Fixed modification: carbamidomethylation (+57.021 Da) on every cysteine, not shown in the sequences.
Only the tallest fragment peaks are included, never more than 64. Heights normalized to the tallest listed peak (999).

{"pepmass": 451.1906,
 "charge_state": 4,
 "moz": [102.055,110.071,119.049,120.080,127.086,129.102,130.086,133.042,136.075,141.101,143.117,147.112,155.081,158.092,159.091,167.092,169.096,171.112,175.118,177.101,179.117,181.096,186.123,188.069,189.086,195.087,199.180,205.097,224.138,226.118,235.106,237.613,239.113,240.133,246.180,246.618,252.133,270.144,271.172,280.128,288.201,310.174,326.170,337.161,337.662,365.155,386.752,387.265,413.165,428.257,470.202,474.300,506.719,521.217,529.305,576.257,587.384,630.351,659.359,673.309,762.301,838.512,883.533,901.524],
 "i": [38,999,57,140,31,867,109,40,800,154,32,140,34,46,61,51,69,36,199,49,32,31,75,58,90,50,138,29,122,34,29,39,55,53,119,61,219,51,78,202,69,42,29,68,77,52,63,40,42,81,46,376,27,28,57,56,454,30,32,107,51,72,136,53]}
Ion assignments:
mz,ion
147.112,y1 +K
310.174,y2 +Y
470.202,y3 +C
762.301,y5 +YE
239.113,b2 +HT
129.102,y1-H2O
130.086,y1-NH3
365.155,b4-H2O
102.055,immonium E
110.071,immonium H
133.042,immonium C(cam)
136.075,immonium Y
Candidate: HTGSHYYGHYECYK
Confidence in the match: high
Mods: only the fixed ones | Chemical formula: C81H104N22O24S | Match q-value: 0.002 | Source protein: Ubiquitin-specific protease (DASC09_061110, A0AAV5QV43)

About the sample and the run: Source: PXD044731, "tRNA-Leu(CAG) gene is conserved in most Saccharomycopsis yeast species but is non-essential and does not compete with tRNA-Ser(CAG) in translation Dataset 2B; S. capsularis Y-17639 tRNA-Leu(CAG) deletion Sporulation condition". Sample origin: Saccharomycopsis capsularis. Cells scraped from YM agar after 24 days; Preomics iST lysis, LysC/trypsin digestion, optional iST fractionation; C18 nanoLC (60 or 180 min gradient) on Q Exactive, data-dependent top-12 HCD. The sample: strain: NRRL Y-17639; genotype: tRNA-Leu(CAG) deletion; material: cells; treatment: sporulation condition; medium: YM agar; time: 24 days at 25 °C. Proteins were subjected to digestion with trypsin. Instrument for these spectra: Q Exactive. Where isotope peaks gave a fragment's charge, it was converted to its singly charged m/z.